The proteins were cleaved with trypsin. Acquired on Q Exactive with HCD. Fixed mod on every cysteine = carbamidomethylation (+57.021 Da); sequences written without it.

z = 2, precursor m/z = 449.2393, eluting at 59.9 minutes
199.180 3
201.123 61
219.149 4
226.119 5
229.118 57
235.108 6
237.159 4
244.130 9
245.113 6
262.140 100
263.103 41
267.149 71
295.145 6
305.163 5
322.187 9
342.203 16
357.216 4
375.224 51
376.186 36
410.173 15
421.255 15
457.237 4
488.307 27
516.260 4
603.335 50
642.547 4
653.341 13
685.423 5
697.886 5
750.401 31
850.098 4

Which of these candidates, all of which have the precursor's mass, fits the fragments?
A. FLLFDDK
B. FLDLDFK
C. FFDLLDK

(C)
Tally of matched b and y ions: 2 for A, 2 for B and 7 for C.

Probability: 0.99
Interpreted peaks: 262.140 = y2, 267.149 = a2, 201.123 = int DL-CO, 229.118 = int DL, 375.224 = y3, 603.335 = y5, 263.103 = int FD, 376.186 = int FDL, 750.401 = y6, 488.307 = y4, 342.203 = int DLL, 410.173 = b3, 244.130 = y2-H2O, 245.113 = y2-NH3, 235.108 = int FD-CO, 295.145 = b2, 357.216 = y3-H2O